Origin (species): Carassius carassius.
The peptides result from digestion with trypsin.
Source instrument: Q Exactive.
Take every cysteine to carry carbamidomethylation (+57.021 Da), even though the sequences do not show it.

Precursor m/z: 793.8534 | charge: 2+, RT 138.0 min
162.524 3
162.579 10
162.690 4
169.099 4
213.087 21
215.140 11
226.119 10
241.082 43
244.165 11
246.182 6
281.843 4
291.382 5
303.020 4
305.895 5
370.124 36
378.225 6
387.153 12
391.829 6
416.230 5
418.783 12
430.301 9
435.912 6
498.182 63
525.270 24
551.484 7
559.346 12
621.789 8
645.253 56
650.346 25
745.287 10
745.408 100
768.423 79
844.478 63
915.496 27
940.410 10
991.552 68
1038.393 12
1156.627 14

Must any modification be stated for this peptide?
Yes, the peptide is modified: acetylation on the N-terminus and phosphorylation on S1.

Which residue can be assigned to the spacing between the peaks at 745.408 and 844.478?
The gap comes to 99.070. The residue that fits is valine (V), residue mass 99.068.

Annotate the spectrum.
{"b2-H3PO4": 241.082, "y2": 246.182, "b3-H3PO4": 370.124, "internal-EEQ": 387.153, "y4": 430.301, "b4-H3PO4": 498.182, "y5": 559.346, "b5-H3PO4": 645.253, "y7": 745.408, "y8": 844.478, "y9": 991.552}

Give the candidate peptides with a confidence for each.
[Acetyl]-S[Phospho]EEQFVGEEALVK, probability 0.99

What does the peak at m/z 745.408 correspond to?
The signal at m/z 745.408 corresponds to y7, namely the last 7 residues (GEEALVK), charge 1+.

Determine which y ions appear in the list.
y2, y4, y5, y7, y8 and y9.

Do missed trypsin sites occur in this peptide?
No site was missed.

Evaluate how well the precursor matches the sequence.
The theoretical m/z is 793.8529, which gives an error of +0.6 ppm.